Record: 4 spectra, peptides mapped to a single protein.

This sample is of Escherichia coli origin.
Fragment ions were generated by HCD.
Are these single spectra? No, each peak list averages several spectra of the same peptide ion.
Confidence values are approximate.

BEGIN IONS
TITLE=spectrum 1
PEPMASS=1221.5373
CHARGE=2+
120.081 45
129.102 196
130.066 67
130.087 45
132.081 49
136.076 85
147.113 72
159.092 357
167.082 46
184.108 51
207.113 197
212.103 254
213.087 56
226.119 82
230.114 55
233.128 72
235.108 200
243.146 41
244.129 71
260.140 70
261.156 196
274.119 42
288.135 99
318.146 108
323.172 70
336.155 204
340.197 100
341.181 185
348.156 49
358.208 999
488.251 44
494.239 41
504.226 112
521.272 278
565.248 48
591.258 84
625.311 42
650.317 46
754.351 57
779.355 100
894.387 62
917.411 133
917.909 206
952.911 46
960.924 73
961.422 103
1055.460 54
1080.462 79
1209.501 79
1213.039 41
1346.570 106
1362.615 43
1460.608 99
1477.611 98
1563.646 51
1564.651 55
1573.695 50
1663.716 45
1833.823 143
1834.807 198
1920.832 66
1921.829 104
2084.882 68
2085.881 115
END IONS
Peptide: SFTWSPYLNHEWDEEYPNK
Probability: 99%
Assigned peaks: 147.113 = y1 +K, 261.156 = y2 +N, 358.208 = y3 +P, 521.272 = y4 +Y, 650.317 = y5 +E, 779.355 = y6 +E, 894.387 = y7 +D, 1080.462 = y8 +W, 1209.501 = y9 +E, 1346.570 = y10 +H, 1460.608 = y11 +N, 1573.695 = y12 +L, 1833.823 = y14 +PY, 917.411 = y14++, 1920.832 = y15 +S, 960.924 = y15++, 235.108 = b2 +SF, 336.155 = b3 +T, 1362.615 = b11, 1663.716 = b13 +WD, 2084.882 = b16 +EEY, 129.102 = y1-H2O, 130.087 = y1-NH3, 243.146 = y2-H2O, 244.129 = y2-NH3, 340.197 = y3-H2O, 341.181 = y3-NH3, 318.146 = b3-H2O, 504.226 = b4-H2O, 591.258 = b5-H2O, 207.113 = a2, 1213.039 = precursor-NH3++, 184.108 = PN-CO internal, 212.103 = PN internal, 260.140 = TW-CO internal, 274.119 = WS internal, 288.135 = TW internal, 348.156 = SPY internal, 488.251 = PYLN internal, 494.239 = LNHE internal, 625.311 = PYLNH internal, 754.351 = PYLNHE internal, 120.081 = F immonium, 136.076 = Y immonium, 159.092 = W immonium, 917.909 = y14++ isotope, 961.422 = y15++ isotope, 1834.807 = y14 isotope, 1921.829 = y15 isotope, 2085.881 = b16 isotope

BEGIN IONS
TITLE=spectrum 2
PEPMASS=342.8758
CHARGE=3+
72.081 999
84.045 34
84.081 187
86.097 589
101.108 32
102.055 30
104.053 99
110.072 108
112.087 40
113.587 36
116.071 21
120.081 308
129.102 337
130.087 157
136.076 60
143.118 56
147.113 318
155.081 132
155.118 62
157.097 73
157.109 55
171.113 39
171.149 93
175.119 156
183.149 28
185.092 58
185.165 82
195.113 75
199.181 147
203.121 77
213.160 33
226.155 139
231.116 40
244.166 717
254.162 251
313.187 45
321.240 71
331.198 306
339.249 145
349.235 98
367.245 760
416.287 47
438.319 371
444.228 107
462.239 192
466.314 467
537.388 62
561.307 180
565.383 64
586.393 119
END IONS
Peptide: RPLVVMSPK
Probability: 99%
Assigned peaks: 147.113 = y1 +K, 244.166 = y2 +P, 331.198 = y3 +S, 462.239 = y4 +M, 561.307 = y5 +V, 254.162 = b2 +RP, 367.245 = b3 +L, 466.314 = b4 +V, 565.383 = b5 +V, 129.102 = y1-H2O, 130.087 = y1-NH3, 226.155 = y2-H2O, 313.187 = y3-H2O, 157.097 = y3-H2O++, 444.228 = y4-H2O, 349.235 = b3-H2O, 175.119 = b3-H2O++, 339.249 = a3, 438.319 = a4, 537.388 = a5, 185.092 = SP internal, 185.165 = LV-CO internal, 203.121 = VM-CO internal, 213.160 = LV internal, 231.116 = VM internal, 72.081 = V immonium, 84.081 = K-NH3 immonium, 86.097 = L/I immonium, 101.108 = K immonium, 104.053 = M immonium, 112.087 = R-NH3 immonium

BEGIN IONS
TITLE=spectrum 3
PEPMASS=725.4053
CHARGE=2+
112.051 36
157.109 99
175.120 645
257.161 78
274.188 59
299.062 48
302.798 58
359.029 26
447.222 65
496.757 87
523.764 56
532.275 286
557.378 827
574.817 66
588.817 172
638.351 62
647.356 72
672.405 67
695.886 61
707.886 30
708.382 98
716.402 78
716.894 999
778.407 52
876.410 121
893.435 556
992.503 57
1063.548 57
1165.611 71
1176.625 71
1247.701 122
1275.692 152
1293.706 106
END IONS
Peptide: RKNNQHDVAIVR
Probability: 99%
Assigned peaks: 175.120 = y1 +R, 274.188 = y2 +V, 557.378 = y5 +VAI, 672.405 = y6 +D, 1165.611 = y10, 1293.706 = y11 +K, 647.356 = y11++, 778.407 = b6, 893.435 = b7 +D, 447.222 = b7++, 992.503 = b8 +V, 496.757 = b8++, 1063.548 = b9 +A, 532.275 = b9++, 1176.625 = b10 +I, 588.817 = b10++, 1275.692 = b11 +V, 638.351 = b11++, 157.109 = y1-H2O, 257.161 = y2-NH3, 876.410 = b7-NH3, 523.764 = b9-NH3++, 1247.701 = a11, 716.402 = precursor-H2O++, 716.894 = precursor-NH3++

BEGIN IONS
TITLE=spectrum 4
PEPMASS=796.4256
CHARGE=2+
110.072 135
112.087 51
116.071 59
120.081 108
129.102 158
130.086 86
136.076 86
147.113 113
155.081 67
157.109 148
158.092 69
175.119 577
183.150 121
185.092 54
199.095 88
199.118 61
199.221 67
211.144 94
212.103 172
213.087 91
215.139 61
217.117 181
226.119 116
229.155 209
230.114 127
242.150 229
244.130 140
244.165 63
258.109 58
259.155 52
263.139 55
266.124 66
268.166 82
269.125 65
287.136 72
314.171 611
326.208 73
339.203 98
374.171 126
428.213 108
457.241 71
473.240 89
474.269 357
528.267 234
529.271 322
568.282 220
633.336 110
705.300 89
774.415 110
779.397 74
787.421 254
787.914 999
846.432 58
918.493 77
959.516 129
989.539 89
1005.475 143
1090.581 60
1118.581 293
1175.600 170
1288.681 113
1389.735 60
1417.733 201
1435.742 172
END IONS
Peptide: RFLSELTAAEGLER
Probability: 99%
Assigned peaks: 175.119 = y1 +R, 474.269 = y4 +GLE, 846.432 = y8, 959.516 = y9 +L, 1435.742 = y13, 633.336 = b5, 918.493 = b8 +LTA, 989.539 = b9 +A, 1118.581 = b10 +E, 1175.600 = b11 +G, 1288.681 = b12 +L, 1417.733 = b13 +E, 157.109 = y1-H2O, 158.092 = y1-NH3, 287.136 = y2-NH3, 457.241 = y4-NH3, 1090.581 = a10, 1389.735 = a13, 787.421 = precursor-H2O++, 787.914 = precursor-NH3++, 215.139 = LT internal, 226.119 = TAA-H2O internal, 244.130 = TAA internal, 258.109 = AEG internal, 112.087 = R-NH3 immonium, 120.081 = F immonium

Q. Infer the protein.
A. 2-oxoglutarate dehydrogenase E1 component (sucA, P0AFG3).

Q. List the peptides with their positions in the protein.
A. RFLSELTAAEGLER (202-215), SFTWSPYLNHEWDEEYPNK (530-548), RPLVVMSPK (771-779), RKNNQHDVAIVR (833-844).

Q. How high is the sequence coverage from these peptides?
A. Covered residues: 54/933 (6%).